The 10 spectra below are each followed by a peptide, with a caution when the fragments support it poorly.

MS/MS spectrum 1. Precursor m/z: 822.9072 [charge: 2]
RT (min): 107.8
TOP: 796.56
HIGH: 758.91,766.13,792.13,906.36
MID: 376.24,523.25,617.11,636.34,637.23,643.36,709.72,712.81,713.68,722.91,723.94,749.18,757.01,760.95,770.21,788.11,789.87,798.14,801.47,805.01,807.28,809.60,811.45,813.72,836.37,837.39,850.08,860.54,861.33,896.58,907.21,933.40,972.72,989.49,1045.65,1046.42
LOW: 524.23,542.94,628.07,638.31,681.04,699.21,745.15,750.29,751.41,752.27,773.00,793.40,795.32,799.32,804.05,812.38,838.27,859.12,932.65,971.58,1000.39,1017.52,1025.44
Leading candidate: unassigned

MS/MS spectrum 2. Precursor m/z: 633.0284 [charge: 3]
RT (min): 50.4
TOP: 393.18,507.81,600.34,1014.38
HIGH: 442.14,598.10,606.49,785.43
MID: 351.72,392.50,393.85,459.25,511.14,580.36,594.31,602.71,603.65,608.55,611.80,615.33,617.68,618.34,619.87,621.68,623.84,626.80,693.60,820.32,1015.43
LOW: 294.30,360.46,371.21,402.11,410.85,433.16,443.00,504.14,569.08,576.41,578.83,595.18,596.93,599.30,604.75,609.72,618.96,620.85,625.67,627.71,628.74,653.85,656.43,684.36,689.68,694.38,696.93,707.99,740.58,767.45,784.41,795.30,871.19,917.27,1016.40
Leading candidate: no confident match

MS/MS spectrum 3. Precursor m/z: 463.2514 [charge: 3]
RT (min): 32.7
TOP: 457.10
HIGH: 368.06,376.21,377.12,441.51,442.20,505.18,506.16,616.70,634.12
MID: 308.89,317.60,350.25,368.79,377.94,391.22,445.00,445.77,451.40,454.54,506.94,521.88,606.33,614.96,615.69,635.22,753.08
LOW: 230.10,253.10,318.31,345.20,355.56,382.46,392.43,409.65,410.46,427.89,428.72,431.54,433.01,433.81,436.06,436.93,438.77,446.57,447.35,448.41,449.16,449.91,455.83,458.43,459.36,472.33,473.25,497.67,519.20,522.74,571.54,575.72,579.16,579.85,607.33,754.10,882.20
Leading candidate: [TMT6plex]-C[Carbamidomethyl]DEHIQK[TMT6plex]
Match probability: 0.35
Close rivals: [TMT6plex]-FQTM[Oxidation]EEK[TMT6plex] via the M+1 peak [0.05]; another sequence or form [0.60]
Another sequence also explains some of the peaks.
Peak assignments (top candidate): y1 = 376.21, y5++ = 442.20, prec-H2O+++ = 457.10, b2 = 505.18, b3 = 634.12, b3 iso1 = 635.22

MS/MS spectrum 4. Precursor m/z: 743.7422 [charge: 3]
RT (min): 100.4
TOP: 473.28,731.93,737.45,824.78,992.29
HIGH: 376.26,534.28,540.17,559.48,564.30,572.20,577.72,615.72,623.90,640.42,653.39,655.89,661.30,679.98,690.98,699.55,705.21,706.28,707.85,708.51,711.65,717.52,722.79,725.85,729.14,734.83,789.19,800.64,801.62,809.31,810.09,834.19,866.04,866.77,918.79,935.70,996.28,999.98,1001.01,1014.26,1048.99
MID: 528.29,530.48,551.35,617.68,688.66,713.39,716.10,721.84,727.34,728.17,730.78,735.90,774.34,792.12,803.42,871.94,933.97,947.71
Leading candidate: no confident match

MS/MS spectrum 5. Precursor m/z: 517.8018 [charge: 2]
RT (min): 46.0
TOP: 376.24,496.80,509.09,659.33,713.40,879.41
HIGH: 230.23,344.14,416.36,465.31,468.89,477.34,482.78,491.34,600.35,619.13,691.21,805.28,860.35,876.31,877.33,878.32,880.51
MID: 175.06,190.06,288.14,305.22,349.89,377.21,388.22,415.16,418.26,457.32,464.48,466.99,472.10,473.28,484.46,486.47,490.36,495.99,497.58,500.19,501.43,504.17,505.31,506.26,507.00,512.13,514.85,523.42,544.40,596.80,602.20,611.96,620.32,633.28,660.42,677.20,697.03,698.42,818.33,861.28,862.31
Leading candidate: unidentified

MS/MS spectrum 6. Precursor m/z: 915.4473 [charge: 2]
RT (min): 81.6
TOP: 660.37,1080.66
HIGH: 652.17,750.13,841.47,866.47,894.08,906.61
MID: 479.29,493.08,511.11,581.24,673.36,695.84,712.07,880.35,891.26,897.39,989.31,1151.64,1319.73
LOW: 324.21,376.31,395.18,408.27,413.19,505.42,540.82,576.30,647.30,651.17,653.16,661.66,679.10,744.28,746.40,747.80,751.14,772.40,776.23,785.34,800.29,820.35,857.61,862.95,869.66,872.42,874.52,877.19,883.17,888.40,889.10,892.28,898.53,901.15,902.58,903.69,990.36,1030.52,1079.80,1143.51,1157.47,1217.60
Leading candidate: [Acetyl]-S[Phospho]ETAPAAPAAPAPAEK[TMT6plex]
Match probability: 0.95
Close rivals: n/a
Matched intensity: 82% | Bond coverage: 8 of 15 | Order not fixed by the main ion series: S1-T3, P5-A6, P8-A10, A14-K16
Peak assignments: b4-H3PO4 = 413.19, b4-H2O = 493.08, b4 = 511.11, y9++ = 540.82, y3 = 576.30, b6-H3PO4 = 581.24, b7-H3PO4 = 652.17, b7-H3PO4 iso1 = 653.16, y12++ = 660.37, y4 = 673.36, b6 = 679.10, y13++ = 695.84, y5 = 744.28, b7 = 750.13, b7 iso1 = 751.14, b9-H3PO4 = 820.35, y6 = 841.47, prec-H3PO4++ = 866.47, b10-H3PO4 = 891.26, b10-H3PO4 iso1 = 892.28, prec-H2O++ = 906.61, b10 = 989.31, b10 iso1 = 990.36, y9 = 1080.66, y10 = 1151.64, b12 = 1157.47, y12 = 1319.73

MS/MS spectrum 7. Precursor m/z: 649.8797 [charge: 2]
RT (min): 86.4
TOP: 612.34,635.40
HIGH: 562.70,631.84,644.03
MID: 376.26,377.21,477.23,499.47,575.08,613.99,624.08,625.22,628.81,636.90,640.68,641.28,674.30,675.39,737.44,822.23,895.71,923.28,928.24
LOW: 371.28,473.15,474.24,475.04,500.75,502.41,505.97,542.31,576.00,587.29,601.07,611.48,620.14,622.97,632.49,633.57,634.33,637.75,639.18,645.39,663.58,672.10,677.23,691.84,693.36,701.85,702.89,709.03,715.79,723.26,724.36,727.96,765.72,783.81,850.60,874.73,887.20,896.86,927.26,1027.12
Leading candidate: unidentified

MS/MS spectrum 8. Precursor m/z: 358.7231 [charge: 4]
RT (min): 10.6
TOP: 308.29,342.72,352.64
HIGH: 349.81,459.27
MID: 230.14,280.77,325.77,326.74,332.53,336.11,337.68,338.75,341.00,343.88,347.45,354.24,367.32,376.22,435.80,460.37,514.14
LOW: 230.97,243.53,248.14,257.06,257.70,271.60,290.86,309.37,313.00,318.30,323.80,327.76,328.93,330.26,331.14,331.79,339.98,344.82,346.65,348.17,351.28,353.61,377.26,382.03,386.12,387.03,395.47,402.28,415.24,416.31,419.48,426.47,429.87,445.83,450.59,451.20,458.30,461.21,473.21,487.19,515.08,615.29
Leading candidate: no confident match

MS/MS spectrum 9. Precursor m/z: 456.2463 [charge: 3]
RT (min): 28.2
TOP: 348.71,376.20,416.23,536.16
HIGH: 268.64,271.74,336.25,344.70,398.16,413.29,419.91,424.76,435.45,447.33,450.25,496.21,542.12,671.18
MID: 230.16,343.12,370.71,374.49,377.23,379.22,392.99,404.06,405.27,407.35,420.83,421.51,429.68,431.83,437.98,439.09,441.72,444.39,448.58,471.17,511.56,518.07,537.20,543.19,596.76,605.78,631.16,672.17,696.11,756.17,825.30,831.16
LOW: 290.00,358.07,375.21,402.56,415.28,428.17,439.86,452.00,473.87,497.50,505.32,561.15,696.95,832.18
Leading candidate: no reliable match

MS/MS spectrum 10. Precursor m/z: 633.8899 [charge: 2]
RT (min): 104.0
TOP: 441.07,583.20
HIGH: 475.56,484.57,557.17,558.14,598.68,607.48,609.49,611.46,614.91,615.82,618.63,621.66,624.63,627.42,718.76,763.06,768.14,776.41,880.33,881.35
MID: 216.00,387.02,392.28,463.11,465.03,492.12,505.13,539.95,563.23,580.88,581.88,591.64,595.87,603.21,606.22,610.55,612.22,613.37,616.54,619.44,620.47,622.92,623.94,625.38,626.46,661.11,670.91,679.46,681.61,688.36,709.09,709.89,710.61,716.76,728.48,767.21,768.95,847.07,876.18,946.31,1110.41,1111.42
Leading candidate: unknown

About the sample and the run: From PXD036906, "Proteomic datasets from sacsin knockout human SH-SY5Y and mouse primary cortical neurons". The specimen is from Mus musculus. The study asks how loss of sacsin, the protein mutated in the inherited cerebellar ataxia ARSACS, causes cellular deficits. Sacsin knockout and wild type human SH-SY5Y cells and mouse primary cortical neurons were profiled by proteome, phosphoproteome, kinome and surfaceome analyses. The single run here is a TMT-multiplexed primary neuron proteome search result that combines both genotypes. The enzyme used for digestion was trypsin. Fragmentation | CID. The fragment scans are low resolution (about ±0.5 m/z).